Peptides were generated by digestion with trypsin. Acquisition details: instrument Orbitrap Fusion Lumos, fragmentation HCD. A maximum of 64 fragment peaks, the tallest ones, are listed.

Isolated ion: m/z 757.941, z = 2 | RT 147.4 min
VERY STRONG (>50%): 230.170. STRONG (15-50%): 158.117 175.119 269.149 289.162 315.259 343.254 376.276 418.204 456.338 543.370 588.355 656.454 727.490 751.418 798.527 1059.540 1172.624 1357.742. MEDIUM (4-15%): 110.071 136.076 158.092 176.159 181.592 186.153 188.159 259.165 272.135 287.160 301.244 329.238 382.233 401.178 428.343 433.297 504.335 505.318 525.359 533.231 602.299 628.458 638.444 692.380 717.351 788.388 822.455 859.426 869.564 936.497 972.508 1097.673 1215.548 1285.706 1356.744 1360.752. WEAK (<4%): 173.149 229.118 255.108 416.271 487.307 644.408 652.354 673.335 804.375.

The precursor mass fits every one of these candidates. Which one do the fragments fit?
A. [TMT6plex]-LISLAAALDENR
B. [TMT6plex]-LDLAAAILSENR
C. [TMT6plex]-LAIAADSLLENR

Result: A, [TMT6plex]-LISLAAALDENR. A count of matched b and y ions gives 18 for A, 6 for B and 6 for C.

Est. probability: 99%
Interpreted peaks: y1-NH3 158.092, y1 175.119, internal LD 229.118, tag ion 230.170, y2-NH3 272.135, y2 289.162, a1 315.259, b1 343.254, y3-NH3 401.178, y3 418.204, a2 428.343, b2 456.338, b3-H2O 525.359, y4 533.231, b3 543.370, a4 628.458, b4-H2O 638.444, b4 656.454, y6 717.351, b5 727.490, y7 788.388, b6 798.527, y8 859.426, b7 869.564, y9 972.508, y10 1059.540, b9 1097.673, y11 1172.624